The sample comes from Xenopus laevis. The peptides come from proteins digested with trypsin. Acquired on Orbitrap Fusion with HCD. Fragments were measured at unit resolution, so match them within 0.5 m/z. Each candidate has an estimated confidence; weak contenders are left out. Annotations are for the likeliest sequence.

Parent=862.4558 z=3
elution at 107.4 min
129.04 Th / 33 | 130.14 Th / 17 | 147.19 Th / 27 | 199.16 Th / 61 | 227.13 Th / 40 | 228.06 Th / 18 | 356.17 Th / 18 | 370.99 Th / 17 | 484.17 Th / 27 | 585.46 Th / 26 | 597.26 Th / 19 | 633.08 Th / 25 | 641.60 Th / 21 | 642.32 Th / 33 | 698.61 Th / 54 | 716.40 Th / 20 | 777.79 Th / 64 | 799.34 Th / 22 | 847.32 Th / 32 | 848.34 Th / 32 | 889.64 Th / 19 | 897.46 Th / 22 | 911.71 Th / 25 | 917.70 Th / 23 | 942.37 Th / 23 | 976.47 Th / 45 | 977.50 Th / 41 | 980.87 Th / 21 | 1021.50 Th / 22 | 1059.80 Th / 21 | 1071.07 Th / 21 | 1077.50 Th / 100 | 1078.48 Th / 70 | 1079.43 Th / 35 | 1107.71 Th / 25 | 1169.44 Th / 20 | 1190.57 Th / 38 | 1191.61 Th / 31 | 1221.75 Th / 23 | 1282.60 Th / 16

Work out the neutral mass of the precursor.
2584.346 Da [(m/z − 1.00728) × 3].

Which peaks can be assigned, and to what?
{"y1": 147.19, "y6": 716.40, "y7": 847.32, "y8": 976.47, "y9": 1077.50, "y10": 1190.57, "b2": 227.13, "b3": 356.17, "b4": 484.17, "b5": 597.26, "b11": 1282.60, "b11^2": 642.32, "b12^2": 698.61, "y1-H2O": 129.04, "b9-H2O": 1021.50, "b11-H2O^2": 633.08, "a2": 199.16, "y9 iso1": 1078.48, "y10 iso1": 1191.61}

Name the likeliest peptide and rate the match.
* LLEQLKEQGENLLTEMENNLVK [secure, 99%]